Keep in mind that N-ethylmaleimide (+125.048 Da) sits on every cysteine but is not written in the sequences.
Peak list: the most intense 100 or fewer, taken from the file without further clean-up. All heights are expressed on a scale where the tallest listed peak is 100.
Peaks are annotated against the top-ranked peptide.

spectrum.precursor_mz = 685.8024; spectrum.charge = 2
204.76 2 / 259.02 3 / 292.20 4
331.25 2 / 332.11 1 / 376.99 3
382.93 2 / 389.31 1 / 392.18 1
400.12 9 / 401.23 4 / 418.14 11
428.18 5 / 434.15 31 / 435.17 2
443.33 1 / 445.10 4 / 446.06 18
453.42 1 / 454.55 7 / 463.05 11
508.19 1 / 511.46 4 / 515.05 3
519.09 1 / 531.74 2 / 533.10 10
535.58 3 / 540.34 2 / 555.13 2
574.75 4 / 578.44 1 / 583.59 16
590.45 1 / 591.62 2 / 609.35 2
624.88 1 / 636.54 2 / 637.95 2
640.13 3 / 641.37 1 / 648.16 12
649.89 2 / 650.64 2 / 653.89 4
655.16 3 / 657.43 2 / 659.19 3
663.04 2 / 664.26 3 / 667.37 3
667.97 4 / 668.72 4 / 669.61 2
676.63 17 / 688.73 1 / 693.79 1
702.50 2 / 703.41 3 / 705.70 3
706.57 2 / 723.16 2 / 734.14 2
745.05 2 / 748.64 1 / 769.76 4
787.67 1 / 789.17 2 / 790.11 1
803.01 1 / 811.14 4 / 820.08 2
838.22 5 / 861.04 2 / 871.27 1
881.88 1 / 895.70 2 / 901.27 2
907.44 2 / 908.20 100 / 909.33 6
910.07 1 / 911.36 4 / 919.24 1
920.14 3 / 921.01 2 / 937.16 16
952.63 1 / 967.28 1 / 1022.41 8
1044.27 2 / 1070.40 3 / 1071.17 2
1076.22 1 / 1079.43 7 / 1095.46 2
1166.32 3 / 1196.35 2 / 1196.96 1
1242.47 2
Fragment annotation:
- y3 +SDR, 376.99
- y4 +G, 434.15
- y5 +V, 533.10
- y6 +D, 648.16
- y7 +Y, 811.14
- y8 +P, 908.20
- y8^2, 454.55
- y9 +N, 1022.41
- y10 +G, 1079.43
- y11 +S, 1166.32
- y11^2, 583.59
- b3 +GFS, 292.20
- b5 +GN, 463.05
- b7 +PY, 723.16
- b8 +D, 838.22
- b9 +V, 937.16
- b12 +GSD, 1196.35
- y5-H2O, 515.05
- b5-H2O, 445.10
- b5-NH3, 446.06
- b9-NH3, 920.14
- precursor-H2O^2, 676.63
- y4 13C, 435.17
- b9-NH3 13C, 921.01
Proposed peptide: GFSGNPYDVGSDR
Estimated probability: 99%
Close rivals: none
Monoisotopic mass: 1369.5899 Da
Precursor error: +0.3 ppm
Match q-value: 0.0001
Residues the ladder does not order: G1-F2, S11-D12

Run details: Proteins were digested with trypsin. The fragmentation method was CID, and the measurements were made on Orbitrap Fusion Lumos. Fragments were measured at unit resolution, so match them within 0.5 m/z.